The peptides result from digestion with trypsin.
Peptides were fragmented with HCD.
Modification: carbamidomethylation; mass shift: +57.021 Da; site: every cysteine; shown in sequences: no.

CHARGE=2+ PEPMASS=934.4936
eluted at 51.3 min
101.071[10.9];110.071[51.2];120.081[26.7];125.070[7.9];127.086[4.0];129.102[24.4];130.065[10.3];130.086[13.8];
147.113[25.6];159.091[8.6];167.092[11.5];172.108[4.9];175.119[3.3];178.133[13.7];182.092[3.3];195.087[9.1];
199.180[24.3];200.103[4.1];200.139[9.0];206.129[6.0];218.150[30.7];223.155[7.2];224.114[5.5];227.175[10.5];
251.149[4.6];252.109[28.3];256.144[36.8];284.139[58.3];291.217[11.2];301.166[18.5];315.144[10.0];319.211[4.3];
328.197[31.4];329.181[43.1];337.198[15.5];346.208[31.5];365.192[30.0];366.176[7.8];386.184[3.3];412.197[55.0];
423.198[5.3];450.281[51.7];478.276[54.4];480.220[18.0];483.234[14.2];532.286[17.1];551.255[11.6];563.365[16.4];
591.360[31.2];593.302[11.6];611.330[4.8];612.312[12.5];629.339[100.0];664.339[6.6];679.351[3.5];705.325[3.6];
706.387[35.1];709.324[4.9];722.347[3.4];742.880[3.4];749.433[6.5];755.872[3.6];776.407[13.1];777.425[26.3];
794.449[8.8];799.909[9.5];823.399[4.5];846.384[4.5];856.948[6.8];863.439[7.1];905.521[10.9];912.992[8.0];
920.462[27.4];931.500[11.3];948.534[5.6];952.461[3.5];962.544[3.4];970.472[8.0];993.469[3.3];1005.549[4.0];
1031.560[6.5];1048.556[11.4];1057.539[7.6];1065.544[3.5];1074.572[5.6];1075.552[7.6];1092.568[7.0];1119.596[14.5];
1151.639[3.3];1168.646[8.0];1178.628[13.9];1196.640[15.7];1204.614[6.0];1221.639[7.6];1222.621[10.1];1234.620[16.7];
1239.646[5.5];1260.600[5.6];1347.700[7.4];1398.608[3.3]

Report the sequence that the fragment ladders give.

The precursor ion at m/z 934.4936 carries charge 2+, so its neutral mass is 1866.973 Da.

y series, read from the C-terminus, starting from water plus a proton (19.018):
y1 147.113: +128.095 = K
y2 218.150: +71.037 = A
y3 346.208: +128.058 = Q
y4 532.286: +186.078 = W
y5 629.339: +97.053 = P
y6 776.407: +147.068 = F
y7 863.439: +87.032 = S
y8 920.462: +57.023 = G
y9 1048.556: +128.094 = K
y10 1119.596: +71.040 = A
y11 1234.620: +115.024 = D
y12 1347.700: +113.080 = L/I
Difference between MH+ and the last y ion: 520.28 = an unresolved gap

The b ladder begins at 1.007 (a proton) and is read from the N-terminus:
b ion 1005.549: +1004.542 = an unresolved gap
b ion 1092.568: +87.019 = S
b ion 1239.646: +147.078 = F

Combined: [gap 520.28]LDAKGSFPWQAK. These steps give only the mass of each gap. Any L could be I.

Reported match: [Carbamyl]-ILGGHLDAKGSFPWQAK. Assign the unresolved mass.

Gap 520.28 -> [Carbamyl]-ILGGH (520.276)
The whole peptide comes to 1866.974 Da, against 1866.973 measured.

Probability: 95%
Marked peaks: 101.071 (immonium Q) | 110.071 (immonium H) | 120.081 (immonium F) | 129.102 (a1+) | 130.086 (y1-NH3+) | 147.113 (y1+) | 159.091 (immonium W) | 200.139 (y2-H2O+) | 218.150 (y2+) | 252.109 (internal-GGH) | 328.197 (y3-H2O+) | 329.181 (y3-NH3+) | 346.208 (y3+) | 365.192 (internal-LGGH) | 366.176 (internal-HLD) | 386.184 (internal-WQA) | 412.197 (internal-PWQ) | 423.198 (internal-GHLD) | 483.234 (internal-PWQA) | 532.286 (y4+) | 612.312 (y5-NH3+) | 629.339 (y5+) | 742.880 (y13++) | 776.407 (y6+) | 799.909 (y15++) | 863.439 (y7+) | 920.462 (y8+) | 931.500 (b9-NH3+) | 1005.549 (b10+) | 1048.556 (y9+) | 1074.572 (b11-H2O+) | 1075.552 (b11-NH3+) | 1092.568 (b11+) | 1119.596 (y10+) | 1221.639 (b12-H2O+) | 1222.621 (b12-NH3+) | 1234.620 (y11+) | 1239.646 (b12+) | 1347.700 (y12+)